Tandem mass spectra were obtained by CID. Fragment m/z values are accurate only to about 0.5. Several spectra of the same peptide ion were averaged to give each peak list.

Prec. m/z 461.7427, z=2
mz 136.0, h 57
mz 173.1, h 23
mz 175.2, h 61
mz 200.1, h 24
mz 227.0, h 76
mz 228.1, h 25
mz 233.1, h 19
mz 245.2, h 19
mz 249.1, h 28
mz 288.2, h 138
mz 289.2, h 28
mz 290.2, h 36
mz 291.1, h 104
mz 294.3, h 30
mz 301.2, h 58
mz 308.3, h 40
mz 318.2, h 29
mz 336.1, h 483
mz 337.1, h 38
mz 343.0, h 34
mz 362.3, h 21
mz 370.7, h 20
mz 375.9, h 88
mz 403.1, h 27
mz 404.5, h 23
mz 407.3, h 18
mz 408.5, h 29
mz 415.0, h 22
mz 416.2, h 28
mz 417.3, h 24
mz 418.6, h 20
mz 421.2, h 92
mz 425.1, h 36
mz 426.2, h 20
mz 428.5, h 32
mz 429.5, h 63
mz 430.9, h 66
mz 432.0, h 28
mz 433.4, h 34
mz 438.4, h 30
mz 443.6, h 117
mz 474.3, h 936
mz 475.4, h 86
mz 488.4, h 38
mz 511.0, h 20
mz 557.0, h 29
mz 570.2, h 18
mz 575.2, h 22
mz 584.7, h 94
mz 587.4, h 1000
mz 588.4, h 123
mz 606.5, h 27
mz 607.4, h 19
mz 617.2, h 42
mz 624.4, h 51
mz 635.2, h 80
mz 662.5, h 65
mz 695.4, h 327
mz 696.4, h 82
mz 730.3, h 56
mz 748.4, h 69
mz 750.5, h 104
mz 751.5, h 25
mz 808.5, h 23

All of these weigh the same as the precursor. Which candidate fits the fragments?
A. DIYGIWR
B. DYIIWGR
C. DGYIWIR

C, DGYIWIR. A count of matched b and y ions gives 4 for A, 4 for B and 12 for C.

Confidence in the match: 99%
Annotation: 587.4 -> y4+ | 474.3 -> y3+ | 336.1 -> b3+ | 288.2 -> y2+ | 588.4 -> y4+ isotope | 750.5 -> y5+ | 421.2 -> a4+ | 375.9 -> y5++ | 475.4 -> y3+ isotope | 748.4 -> b6+ | 175.2 -> y1+ | 136.0 -> Y immonium | 730.3 -> b6-H2O+ | 617.2 -> b5-H2O+ | 318.2 -> b3-H2O+ | 751.5 -> y5+ isotope | 173.1 -> b2+